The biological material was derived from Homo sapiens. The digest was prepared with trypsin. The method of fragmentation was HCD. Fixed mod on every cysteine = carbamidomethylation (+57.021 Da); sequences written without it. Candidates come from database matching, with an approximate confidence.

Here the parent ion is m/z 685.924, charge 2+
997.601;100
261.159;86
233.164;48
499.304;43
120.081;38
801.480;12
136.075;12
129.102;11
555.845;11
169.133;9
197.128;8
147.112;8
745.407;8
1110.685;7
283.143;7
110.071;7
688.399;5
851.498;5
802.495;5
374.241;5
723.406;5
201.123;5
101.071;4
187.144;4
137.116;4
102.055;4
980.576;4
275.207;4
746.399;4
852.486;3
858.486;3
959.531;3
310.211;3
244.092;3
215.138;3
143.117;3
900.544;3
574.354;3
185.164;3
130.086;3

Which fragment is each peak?
  102.06 imm(E)
  120.08 imm(F)
  129.10 y1-H2O
  130.09 y1-NH3
  147.11 y1
  169.13 internal PV-CO
  197.13 internal PV
  233.16 a2
  261.16 b2
  275.21 y2
  310.21 internal IPV
  374.24 b3
  499.30 y9 2+
  555.85 y10 2+
  574.35 y5
  688.40 y6
  801.48 y7
  900.54 y8
  980.58 y9-NH3
  997.60 y9
  1110.69 y10

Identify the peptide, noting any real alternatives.
FLIPVLNGLEKK
Est. probability: 0.99

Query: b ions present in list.
b2 and b3.

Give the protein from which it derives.
Symplekin (SYMPK, Q92797), residues 890 to 901.

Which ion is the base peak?
The peak at m/z 997.601 is the ion y9, which here means the last 9 residues (PVLNGLEKK), charge 1+.

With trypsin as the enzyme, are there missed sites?
1 (after K11).